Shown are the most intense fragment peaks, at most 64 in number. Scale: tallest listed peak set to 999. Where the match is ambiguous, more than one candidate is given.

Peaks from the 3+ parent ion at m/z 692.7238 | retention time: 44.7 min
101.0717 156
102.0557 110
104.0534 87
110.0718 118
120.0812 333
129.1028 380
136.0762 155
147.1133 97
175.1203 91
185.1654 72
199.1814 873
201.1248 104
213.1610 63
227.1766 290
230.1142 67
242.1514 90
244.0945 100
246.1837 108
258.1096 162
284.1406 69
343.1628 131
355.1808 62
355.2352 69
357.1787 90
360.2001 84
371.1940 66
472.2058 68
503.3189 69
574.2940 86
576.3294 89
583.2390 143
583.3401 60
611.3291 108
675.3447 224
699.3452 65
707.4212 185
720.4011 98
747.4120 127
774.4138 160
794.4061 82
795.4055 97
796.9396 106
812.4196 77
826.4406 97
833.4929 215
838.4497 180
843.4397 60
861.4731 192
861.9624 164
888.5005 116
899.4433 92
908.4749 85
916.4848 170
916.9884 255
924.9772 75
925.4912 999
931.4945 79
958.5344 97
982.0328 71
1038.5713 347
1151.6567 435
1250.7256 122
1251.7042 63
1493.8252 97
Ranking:
1. IIQEVNEVLISMGFKEVK: very strong
Modifications: none | Calculated mass: 2075.1337 Da | Precursor error: +7.7 ppm | Matched intensity: 73% | Bond coverage: 14 of 17 | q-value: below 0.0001 | Order not shown by the fragments: N6-E7, G13-F14, K15-E16
Peak identities: {"101.0717": "imm Q", "102.0557": "imm E", "104.0534": "imm M", "120.0812": "imm F", "129.1028": "y1-H2O+", "147.1133": "y1+", "185.1654": "internal-VL-CO", "199.1814": "a2+", "201.1248": "internal-IS", "213.1610": "internal-VL", "227.1766": "b2+", "230.1142": "internal-QE-CO", "242.1514": "internal-IQ", "244.0945": "internal-NE", "246.1837": "y2+", "258.1096": "internal-QE", "343.1628": "internal-EVN", "355.2352": "b3+", "357.1787": "internal-QEV", "371.1940": "internal-IQE", "472.2058": "internal-EVNE", "503.3189": "y4+", "576.3294": "y10++", "583.3401": "b5+", "707.4212": "y6+", "747.4120": "y13++", "796.9396": "y14++", "826.4406": "b7+", "838.4497": "y7+", "861.4731": "y15++", "908.4749": "b8-NH3+", "916.4848": "y16-H2O++", "916.9884": "y16-NH3++", "925.4912": "b8+", "982.0328": "y17++", "1038.5713": "b9+", "1151.6567": "b10+", "1250.7256": "y11+", "1493.8252": "y13+"}

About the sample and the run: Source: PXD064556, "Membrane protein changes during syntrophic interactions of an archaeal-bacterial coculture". The study's record names Nitratidesulfovibrio vulgaris str. Hildenborough and Methanococcus maripaludis S2. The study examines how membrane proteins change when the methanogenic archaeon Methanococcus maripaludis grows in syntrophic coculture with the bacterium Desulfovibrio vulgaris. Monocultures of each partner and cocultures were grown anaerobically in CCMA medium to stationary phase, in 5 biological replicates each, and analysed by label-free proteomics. Conditions of this sample: material: whole cells; medium: CCMA medium, anaerobic, 37 °C; time: stationary phase. The protease here was trypsin. Spectra were acquired by HCD fragmentation; the instrument was Orbitrap Exploris 480.